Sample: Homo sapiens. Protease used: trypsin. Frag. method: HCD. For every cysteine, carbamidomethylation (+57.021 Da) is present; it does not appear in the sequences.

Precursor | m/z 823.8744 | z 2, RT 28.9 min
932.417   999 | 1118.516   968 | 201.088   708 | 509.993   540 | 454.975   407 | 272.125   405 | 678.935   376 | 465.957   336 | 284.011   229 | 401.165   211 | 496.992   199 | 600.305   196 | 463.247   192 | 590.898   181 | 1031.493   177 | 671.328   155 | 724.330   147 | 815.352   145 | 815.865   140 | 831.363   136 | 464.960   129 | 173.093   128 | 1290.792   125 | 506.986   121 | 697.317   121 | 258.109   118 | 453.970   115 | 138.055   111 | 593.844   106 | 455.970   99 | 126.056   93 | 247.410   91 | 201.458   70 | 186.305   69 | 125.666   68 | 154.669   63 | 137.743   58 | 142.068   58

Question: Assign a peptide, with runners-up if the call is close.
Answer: AEAEQSVTCAHCRK
Confidence: 0.99

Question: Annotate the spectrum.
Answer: a2 at 173.093; b2 at 201.088; int EQ at 258.109; b3 at 272.125; b4 at 401.165; y3 at 463.247; y4 at 600.305; y5 at 671.328; b7-H2O at 697.317; p-NH3^2 at 815.352; y6 at 831.363; y7 at 932.417; y8 at 1031.493; y9 at 1118.516

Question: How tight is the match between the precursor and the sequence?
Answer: The m/z should be 823.8723 in theory, so the error is +2.5 ppm.